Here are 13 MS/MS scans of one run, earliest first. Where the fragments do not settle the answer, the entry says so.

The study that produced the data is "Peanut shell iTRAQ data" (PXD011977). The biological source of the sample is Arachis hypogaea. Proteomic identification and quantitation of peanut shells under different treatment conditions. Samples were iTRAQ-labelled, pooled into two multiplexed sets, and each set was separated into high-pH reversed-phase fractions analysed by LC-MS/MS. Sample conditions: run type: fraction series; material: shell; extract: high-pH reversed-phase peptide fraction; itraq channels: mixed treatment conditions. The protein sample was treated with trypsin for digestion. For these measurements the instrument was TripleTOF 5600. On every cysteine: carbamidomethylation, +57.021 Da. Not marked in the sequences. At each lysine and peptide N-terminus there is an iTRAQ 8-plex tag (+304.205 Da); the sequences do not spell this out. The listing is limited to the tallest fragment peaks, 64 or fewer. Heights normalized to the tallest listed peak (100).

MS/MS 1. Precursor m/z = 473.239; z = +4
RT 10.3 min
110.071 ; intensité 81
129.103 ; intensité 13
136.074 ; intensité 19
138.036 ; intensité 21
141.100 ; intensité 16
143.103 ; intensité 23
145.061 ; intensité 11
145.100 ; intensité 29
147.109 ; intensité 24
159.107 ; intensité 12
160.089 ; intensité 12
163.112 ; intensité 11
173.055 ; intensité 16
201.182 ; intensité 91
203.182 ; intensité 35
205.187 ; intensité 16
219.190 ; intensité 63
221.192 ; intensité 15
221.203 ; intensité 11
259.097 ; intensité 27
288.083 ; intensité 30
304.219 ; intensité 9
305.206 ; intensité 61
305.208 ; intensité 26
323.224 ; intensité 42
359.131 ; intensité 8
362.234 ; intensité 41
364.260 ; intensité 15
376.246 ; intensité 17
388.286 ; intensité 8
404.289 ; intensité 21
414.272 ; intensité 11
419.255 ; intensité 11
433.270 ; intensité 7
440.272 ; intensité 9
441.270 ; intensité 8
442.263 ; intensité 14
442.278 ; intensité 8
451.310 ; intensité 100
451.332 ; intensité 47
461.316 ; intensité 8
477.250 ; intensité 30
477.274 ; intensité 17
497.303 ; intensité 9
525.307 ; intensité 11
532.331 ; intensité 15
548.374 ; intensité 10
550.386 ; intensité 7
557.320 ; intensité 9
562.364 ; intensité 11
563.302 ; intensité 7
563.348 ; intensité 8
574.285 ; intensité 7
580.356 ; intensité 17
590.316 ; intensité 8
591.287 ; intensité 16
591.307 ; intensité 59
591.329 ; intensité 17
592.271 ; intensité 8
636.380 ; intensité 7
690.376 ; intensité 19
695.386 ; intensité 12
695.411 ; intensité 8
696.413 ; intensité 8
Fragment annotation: y1 at 451.310 | y2 at 580.356 | y3 at 695.386 | b1 at 362.234 | b3 at 591.307 | b4 at 690.376 | y8-NH3++ at 592.271 | b3-NH3 at 574.285 | a3 at 563.302
Match: GDNVN[+0.9840]GDAFDEK
P(correct): 90%

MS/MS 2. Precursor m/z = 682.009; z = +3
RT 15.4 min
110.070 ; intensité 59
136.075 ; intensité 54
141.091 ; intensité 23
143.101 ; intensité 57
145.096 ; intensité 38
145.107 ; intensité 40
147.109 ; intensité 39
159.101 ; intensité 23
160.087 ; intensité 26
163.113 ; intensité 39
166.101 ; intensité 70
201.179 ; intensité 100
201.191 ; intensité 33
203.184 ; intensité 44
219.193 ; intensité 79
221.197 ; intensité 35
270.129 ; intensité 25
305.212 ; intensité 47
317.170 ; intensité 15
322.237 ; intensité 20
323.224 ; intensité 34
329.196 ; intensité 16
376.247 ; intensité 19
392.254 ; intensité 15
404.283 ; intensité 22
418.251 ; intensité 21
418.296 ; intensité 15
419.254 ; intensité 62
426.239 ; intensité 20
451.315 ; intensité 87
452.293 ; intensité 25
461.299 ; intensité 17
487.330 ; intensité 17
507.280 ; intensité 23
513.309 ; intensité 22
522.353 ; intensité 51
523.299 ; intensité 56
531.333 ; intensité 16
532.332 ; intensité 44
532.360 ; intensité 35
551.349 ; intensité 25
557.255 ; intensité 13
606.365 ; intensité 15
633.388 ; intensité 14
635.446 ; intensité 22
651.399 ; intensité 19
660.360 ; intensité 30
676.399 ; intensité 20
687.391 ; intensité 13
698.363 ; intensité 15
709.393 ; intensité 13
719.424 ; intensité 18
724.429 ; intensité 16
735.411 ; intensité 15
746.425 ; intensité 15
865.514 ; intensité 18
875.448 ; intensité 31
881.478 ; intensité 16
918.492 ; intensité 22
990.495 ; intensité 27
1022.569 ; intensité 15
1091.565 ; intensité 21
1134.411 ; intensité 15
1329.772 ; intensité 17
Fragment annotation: y3 at 329.196 | y4 at 426.239 | y5 at 523.299 | y6 at 660.360 | b2 at 551.349 | b4-H2O at 735.411 | imm(H) at 110.070 | intact tag at 305.212
Match: FVN[+0.9840]SEPEEFHPPPGR
P(correct): 25%
Could also be: FVNSEPEEFHPPPGR picked at isotope +1 - 20%

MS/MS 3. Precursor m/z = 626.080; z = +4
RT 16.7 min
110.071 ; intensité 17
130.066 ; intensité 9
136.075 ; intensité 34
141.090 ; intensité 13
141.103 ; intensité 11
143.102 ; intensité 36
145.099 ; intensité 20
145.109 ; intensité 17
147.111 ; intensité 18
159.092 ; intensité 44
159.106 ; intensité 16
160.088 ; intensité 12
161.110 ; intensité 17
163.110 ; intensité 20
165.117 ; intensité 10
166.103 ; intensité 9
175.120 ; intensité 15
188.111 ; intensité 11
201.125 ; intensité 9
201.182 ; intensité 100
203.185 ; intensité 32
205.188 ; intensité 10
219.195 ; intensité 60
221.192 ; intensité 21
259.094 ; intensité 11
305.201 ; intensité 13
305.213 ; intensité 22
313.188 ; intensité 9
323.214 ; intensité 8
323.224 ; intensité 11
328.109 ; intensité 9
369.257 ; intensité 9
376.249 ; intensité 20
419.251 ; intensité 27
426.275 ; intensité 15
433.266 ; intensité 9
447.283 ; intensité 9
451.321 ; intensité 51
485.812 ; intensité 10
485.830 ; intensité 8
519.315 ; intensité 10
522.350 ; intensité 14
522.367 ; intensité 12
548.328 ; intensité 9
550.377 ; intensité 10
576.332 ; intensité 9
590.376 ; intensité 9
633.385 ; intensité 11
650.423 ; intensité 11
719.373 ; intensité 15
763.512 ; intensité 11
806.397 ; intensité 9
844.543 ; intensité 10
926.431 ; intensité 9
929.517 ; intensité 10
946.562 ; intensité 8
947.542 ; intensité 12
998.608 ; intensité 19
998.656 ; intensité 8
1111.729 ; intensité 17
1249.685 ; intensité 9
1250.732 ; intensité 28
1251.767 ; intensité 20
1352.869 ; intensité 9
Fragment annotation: y1 at 451.321 | b1 at 419.251 | b4 at 719.373 | b5 at 806.397 | a2 at 519.315 | imm(Y) at 136.075 | imm(W) at 159.092 | intact tag at 305.213
Match: NQDGSEEWGYVEVRPK
P(correct): 30%

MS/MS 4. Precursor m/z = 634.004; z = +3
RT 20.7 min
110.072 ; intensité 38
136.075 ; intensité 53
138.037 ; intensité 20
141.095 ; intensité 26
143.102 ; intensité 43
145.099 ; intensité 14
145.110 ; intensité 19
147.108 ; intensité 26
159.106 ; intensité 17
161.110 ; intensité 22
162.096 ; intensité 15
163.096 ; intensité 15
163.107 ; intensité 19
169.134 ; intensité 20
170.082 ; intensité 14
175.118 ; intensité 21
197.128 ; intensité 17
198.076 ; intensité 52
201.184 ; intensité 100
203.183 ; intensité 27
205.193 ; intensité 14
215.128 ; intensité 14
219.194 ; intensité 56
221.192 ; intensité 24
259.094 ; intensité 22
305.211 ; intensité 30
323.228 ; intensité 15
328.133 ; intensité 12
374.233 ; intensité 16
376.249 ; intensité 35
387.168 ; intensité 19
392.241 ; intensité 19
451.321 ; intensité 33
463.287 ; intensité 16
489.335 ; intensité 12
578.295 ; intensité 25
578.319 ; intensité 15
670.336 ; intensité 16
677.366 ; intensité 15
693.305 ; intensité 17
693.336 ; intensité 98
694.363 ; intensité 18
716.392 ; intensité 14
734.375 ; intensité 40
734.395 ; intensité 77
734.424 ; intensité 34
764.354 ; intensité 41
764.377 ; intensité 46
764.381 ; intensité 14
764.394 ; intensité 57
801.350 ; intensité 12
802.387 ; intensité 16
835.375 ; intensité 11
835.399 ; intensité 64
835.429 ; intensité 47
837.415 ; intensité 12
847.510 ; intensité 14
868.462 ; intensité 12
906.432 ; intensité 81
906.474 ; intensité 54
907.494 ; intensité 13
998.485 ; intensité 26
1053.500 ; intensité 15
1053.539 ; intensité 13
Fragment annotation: y1 at 451.321 | y3 at 677.366 | y4 at 734.395 | b1 at 392.241 | b2 at 463.287 | b3 at 578.319 | b4 at 693.336 | b5 at 764.377 | b6 at 835.399 | b7 at 906.432 | b8 at 1053.500 | y4-H2O at 716.392 | intact tag at 305.211
Match: SADDAAAFIGEN[-17.0265]K
P(correct): 70%

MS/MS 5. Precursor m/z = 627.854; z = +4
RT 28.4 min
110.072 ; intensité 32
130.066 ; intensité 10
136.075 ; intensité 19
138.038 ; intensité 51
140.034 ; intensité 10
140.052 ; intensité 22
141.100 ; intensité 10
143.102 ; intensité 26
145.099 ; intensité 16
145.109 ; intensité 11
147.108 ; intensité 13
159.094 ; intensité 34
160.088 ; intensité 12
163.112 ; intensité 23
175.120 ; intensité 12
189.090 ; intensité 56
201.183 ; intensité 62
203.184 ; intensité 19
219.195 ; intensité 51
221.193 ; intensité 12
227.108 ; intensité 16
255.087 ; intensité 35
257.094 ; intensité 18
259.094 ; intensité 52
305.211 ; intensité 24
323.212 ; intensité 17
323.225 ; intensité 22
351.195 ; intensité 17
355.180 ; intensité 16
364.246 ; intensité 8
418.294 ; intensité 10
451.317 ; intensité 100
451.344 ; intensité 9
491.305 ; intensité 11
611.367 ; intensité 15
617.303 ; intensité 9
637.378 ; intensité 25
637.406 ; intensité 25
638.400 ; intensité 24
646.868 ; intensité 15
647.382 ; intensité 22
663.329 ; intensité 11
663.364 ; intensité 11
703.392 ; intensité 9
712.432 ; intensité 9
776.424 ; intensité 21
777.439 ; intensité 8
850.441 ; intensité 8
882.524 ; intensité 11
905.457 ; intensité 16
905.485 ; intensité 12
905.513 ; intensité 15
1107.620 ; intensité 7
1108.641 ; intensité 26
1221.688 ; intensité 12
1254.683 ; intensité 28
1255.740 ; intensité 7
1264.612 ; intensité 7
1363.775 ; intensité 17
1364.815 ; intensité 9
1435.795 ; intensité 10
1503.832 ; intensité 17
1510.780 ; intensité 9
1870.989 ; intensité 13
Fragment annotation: none made
Match: no peptide assigned

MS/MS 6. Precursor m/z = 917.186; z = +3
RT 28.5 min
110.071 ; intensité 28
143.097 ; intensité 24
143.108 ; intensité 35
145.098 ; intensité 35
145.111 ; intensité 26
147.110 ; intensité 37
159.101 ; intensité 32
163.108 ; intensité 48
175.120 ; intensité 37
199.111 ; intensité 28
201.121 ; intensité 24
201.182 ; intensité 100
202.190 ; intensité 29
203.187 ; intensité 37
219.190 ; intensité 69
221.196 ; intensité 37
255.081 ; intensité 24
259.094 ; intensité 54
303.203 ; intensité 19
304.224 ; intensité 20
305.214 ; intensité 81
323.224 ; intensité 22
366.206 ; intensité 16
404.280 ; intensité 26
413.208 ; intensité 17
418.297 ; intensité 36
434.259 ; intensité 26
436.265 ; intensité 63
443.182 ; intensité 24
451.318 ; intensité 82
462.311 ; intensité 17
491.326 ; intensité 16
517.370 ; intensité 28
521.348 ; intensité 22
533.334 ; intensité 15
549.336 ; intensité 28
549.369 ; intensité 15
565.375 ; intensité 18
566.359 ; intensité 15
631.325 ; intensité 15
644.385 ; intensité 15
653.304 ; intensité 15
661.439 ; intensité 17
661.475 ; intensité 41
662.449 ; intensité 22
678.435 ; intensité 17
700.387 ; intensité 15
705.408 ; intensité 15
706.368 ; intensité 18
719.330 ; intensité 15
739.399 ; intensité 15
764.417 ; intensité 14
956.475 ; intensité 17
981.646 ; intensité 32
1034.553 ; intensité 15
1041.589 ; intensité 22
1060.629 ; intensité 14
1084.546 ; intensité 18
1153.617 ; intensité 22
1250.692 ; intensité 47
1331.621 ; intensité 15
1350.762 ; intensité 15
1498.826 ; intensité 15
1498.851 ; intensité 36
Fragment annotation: y1 at 451.318 | y7 at 1153.617 | y8 at 1250.692 | b2 at 549.336 | b3 at 981.646 | b3++ at 491.326 | b8 at 1498.851 | b14-NH3++ at 1084.546 | a2 at 521.348 | intact tag at 305.214
Match: MLKPSFGEPGQCFPLK picked at isotope +1
P(correct): 60%

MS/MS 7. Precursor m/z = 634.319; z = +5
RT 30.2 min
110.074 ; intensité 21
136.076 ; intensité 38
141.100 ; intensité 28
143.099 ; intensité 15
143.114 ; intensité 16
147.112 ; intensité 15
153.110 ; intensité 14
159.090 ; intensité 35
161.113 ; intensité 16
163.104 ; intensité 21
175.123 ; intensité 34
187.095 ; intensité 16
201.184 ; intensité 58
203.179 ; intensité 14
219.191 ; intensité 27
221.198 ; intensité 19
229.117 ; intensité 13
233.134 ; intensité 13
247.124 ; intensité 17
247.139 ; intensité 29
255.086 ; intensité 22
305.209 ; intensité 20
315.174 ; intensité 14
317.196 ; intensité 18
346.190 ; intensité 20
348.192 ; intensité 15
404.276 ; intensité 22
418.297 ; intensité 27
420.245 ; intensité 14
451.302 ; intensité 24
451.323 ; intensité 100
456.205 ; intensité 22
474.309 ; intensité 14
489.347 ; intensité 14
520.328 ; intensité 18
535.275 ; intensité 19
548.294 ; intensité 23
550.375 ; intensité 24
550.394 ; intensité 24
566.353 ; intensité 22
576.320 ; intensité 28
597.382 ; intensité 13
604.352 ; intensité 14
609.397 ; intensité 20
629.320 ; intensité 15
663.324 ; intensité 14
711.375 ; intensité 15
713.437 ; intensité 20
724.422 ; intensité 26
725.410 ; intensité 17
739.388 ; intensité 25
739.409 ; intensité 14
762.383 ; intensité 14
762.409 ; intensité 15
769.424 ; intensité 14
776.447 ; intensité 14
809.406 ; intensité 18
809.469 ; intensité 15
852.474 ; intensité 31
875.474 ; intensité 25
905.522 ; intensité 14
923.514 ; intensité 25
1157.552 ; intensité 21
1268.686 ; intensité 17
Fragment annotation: y1 at 451.323 | y3 at 609.397 | y4 at 724.422 | y11++ at 711.375 | b1 at 420.245 | b5 at 809.406 | b8 at 1157.552 | imm(H) at 110.074
Match: N[+0.9840]NAGFPHNVVFDEDEIPSGVDASK
P(correct): 55%

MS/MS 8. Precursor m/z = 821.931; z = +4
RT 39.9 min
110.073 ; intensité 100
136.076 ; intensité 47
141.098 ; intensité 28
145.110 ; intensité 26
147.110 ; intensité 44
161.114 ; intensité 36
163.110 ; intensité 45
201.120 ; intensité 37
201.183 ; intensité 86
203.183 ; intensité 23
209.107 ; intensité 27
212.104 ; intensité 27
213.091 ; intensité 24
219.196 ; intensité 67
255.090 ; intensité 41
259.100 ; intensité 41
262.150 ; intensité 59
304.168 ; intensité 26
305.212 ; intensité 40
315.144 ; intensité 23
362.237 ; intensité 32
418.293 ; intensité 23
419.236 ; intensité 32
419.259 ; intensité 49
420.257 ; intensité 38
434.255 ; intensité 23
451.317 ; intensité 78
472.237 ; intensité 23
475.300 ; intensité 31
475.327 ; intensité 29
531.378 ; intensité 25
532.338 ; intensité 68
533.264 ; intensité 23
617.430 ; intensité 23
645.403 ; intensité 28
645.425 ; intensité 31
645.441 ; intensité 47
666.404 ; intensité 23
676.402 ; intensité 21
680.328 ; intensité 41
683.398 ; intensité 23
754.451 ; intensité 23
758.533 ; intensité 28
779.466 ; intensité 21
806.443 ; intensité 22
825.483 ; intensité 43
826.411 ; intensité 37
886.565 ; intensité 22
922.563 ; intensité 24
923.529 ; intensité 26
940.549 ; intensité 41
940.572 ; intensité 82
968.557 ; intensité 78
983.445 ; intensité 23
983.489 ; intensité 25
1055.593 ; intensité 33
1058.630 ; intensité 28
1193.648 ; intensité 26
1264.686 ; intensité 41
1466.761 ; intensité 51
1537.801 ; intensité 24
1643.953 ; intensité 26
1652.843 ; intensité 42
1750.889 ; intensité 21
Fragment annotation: y1 at 451.317 | y3 at 683.398 | y4 at 754.451 | y5 at 825.483 | b3 at 645.403 | b8 at 1193.648 | b9 at 1264.686 | b11 at 1466.761 | b12 at 1537.801 | b13++ at 826.411 | b14 at 1750.889 | intact tag at 305.212
Match: SRPTVNSFASN[+0.9840]ANVFNSNFVAAMTK picked at isotope +1
P(correct): 45%
Could also be: SRPTVNSFASN[+0.9840]ANVFNSN[+0.9840]FVAAMTK - 15%; SRPTVNSFASN[+0.9840]ANVFN[+0.9840]SNFVAAMTK - 10%; SRPTVNSFASNAN[+0.9840]VFNSN[+0.9840]FVAAMTK - 5%

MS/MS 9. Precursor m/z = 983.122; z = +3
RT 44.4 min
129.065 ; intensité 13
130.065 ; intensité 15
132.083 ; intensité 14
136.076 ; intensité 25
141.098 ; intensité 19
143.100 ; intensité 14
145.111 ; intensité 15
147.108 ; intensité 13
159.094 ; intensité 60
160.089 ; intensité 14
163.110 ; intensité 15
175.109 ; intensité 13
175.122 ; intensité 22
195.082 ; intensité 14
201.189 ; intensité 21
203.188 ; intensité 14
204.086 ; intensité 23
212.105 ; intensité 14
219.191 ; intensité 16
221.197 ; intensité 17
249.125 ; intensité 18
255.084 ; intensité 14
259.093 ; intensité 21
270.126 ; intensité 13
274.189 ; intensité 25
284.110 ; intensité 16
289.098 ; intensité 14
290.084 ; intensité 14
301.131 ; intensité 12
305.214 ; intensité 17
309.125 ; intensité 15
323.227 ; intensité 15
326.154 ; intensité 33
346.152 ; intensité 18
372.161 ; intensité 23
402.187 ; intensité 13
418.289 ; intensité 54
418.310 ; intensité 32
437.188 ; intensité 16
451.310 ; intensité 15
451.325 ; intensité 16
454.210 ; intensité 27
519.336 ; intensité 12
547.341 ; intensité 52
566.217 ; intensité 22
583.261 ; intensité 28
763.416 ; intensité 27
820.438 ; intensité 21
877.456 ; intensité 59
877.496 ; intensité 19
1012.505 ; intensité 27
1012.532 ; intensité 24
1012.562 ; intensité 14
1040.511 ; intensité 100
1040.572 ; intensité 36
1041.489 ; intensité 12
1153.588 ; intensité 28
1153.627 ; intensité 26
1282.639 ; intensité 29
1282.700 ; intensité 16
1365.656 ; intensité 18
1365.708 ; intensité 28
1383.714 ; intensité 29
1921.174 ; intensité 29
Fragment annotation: y2 at 175.109 | b1 at 418.289 | b2 at 547.341 | b4 at 763.416 | b5 at 820.438 | b6 at 877.456 | b7 at 1040.511 | b8 at 1153.588 | b9 at 1282.639 | b10 at 1383.714 | b10-H2O at 1365.708 | a2 at 519.336 | a7 at 1012.532 | internal-CAG at 289.098 | imm(Y) at 136.076 | imm(W) at 159.094 | intact tag at 305.214
Match: IESEGGYIETWNPNNQEFECAGV
P(correct): 45%
Could also be: LESEGGYIETWNPNNQEFECAGV - 45%

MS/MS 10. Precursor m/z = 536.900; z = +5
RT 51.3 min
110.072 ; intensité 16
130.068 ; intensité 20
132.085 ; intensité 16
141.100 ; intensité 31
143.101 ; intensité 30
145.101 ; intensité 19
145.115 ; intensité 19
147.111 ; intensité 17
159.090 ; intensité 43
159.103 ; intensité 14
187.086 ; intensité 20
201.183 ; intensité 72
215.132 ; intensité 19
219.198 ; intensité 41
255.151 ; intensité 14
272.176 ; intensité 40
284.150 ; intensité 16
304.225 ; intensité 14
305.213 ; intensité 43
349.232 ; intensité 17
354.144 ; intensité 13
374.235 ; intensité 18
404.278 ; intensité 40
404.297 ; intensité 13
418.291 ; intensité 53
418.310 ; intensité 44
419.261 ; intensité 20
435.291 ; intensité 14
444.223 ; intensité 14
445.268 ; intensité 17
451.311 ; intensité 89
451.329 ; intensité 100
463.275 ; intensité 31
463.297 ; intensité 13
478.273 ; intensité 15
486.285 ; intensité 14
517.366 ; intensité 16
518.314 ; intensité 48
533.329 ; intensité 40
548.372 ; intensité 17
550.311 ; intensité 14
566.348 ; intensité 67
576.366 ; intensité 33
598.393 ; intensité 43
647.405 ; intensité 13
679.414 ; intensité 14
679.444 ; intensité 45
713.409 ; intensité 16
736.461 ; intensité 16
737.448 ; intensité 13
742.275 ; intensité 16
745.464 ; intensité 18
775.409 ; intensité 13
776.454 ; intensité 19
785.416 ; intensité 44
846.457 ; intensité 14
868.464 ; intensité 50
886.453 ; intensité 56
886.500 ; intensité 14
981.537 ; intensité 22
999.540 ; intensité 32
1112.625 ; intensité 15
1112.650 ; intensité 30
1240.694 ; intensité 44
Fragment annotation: y1 at 451.311 | y2 at 566.348 | y3 at 679.414 | y4 at 736.461 | y16++ at 981.537 | b1 at 404.278 | b2 at 518.314 | b5 at 775.409 | b6 at 846.457 | imm(W) at 159.090 | intact tag at 305.213
Match: VNAEGAALQGSGWVWLGLDK picked at isotope +1
P(correct): 55%
Could also be: VNAEGAALQ[+0.9840]GSGWVWLGLDK - 10%

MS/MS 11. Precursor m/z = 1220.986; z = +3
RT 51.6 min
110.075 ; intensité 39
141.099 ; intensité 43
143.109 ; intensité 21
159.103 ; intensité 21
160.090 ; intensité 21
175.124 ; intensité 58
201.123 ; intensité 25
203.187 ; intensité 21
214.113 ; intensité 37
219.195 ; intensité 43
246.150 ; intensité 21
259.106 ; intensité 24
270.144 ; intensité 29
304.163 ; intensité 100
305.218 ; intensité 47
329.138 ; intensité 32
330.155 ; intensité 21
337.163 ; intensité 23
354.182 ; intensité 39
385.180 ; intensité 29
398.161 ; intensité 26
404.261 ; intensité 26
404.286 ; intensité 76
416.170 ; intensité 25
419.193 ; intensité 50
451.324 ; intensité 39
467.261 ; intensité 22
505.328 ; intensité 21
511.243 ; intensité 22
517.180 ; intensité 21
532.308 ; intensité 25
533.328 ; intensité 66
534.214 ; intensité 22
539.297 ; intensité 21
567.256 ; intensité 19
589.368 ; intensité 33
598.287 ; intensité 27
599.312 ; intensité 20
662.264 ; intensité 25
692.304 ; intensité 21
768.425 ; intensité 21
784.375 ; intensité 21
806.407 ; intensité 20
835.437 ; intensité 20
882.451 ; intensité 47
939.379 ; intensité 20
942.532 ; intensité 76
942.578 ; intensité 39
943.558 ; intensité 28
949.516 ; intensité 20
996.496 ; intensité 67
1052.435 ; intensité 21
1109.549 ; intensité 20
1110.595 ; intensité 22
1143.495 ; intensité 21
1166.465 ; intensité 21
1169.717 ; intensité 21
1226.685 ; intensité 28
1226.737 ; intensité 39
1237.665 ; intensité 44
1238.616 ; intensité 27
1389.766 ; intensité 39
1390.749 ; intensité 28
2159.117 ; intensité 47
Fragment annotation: y5 at 589.368 | y8 at 942.532 | y11 at 1226.685 | y12 at 1389.766 | b1 at 404.286 | b2 at 533.328 | b5 at 882.451 | b6 at 996.496 | b8 at 1238.616 | b16 at 2159.117 | a2 at 505.328 | internal-IPQQ at 467.261
Match: VEFSN[+0.9840]NLQ[+0.9840]ILDLSHNQIYGNIPQQLTTVR
P(correct): 45%
Could also be: VEFSN[+0.9840]NLQILDLSHNQIYGNIPQQLTTVR picked at isotope +1 - 30%; VEFSN[+0.9840]NLQILDLSHN[+0.9840]QIYGNIPQQLTTVR - 5%

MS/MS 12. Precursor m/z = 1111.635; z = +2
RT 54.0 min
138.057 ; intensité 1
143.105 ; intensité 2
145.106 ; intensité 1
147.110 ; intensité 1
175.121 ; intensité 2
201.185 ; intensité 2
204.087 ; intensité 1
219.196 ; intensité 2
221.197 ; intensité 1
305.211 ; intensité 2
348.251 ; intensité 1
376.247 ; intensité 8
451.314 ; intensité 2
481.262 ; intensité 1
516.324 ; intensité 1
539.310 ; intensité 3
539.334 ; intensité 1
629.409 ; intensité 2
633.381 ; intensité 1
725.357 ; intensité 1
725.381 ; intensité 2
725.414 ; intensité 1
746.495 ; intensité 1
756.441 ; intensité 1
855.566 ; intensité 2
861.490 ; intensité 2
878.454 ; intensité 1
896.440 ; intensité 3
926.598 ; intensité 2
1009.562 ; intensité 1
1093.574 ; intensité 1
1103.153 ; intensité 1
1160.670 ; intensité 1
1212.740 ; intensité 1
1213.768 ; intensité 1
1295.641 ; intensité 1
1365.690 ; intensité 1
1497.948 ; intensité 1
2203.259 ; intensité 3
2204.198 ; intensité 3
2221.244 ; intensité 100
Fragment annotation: y1 at 175.121 | y4 at 516.324 | y5 at 629.409 | y7 at 855.566 | y8 at 926.598 | y11 at 1212.740 | b1 at 376.247 | b2 at 539.310 | b4 at 725.381 | b6 at 896.440 | b10 at 1295.641 | a1 at 348.251 | p at 2221.244 | intact tag at 305.211
Match: AYGEGNLGTQALILVLER picked at isotope +1
P(correct): 99%

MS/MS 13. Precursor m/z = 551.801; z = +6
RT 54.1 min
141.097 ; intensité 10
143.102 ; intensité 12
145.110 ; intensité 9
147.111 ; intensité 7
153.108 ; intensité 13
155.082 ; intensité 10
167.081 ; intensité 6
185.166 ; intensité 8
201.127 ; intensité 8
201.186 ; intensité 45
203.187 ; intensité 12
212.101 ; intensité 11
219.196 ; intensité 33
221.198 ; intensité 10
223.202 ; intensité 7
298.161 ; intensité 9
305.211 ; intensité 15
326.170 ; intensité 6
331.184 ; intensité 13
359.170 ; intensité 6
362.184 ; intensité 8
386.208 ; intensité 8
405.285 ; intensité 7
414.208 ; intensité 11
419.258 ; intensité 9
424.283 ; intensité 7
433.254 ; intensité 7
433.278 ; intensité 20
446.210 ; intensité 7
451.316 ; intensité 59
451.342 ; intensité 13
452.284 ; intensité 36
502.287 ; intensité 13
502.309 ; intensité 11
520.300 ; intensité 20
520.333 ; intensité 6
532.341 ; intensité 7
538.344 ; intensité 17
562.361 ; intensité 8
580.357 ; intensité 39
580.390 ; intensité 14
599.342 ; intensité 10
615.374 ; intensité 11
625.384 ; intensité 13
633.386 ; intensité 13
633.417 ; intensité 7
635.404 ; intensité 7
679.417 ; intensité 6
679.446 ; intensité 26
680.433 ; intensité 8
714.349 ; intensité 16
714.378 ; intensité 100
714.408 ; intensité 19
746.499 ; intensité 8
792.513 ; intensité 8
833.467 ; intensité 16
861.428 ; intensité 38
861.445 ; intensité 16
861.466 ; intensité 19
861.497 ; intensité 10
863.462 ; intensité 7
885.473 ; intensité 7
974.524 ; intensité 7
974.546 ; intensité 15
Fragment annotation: y1 at 451.316 | y2 at 538.344 | y3 at 625.384 | y5 at 885.473 | b1 at 433.278 | b2 at 520.300 | b3 at 633.386 | b5 at 861.497 | y2-H2O at 520.333 | b2-H2O at 502.287 | b3-H2O at 615.374 | intact tag at 305.211
Match: QSLIN[+0.9840]AGGIIEQSFLPGGFSVEMSSK
P(correct): 80%
Could also be: QSLINAGGIIEQSFLPGGFSVEMSSK picked at isotope +1 - 5%